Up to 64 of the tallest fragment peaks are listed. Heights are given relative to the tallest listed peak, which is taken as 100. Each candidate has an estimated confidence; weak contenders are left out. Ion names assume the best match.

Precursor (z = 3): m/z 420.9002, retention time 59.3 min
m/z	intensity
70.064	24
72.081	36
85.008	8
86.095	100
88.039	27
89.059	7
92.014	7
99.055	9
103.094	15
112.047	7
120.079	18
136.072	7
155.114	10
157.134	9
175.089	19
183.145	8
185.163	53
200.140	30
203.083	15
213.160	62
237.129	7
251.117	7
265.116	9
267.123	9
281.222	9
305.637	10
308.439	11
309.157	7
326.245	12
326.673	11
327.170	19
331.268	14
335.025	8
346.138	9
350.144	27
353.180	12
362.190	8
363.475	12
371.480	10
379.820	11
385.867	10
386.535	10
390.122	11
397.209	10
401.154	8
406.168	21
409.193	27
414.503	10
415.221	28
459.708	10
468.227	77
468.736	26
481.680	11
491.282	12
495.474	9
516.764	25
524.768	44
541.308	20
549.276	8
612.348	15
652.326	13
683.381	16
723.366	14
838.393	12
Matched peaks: 652.33 y5, 326.67 y5²⁺, 723.37 y6, 362.19 y6²⁺, 838.39 y7, 468.23 y8²⁺, 524.77 y9²⁺, 213.16 b2, 326.25 b3, 459.71 y8-NH3²⁺, 185.16 a2, 415.22 precursor-NH3³⁺, 397.21 internal LPDA, 70.06 immonium P, 72.08 immonium V, 86.10 immonium L/I, 88.04 immonium D
Candidate: VILPDAPWHGR (prob. 99%)
Modifications: none
Theoretical neutral mass: 1259.6775 Da
Intensity explained: 48%
Cleavages seen: 5 of 10
Precursor neutral mass: 1259.679 Da

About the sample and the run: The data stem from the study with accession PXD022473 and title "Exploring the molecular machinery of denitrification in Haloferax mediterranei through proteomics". Taxonomy: Haloferax mediterranei ATCC 33500. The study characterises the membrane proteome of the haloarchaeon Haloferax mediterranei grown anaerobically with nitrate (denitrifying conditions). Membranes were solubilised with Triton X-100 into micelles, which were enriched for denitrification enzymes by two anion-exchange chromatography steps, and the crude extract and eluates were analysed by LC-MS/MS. The sample: strain: R-4 (ATCC 33500); material: membrane fraction (detergent micelles); genotype: wild type; treatment: anaerobic with 50 mM nitrate (denitrifying); time: 6 days anaerobic incubation; medium: 20% salt water with 0.5% yeast extract; extract: Triton X-100 solubilised membrane proteins; method: reversed-phase peptide LC, positive ESI QTOF, Auto MS/MS. The protease here was trypsin. Fragmented using CID.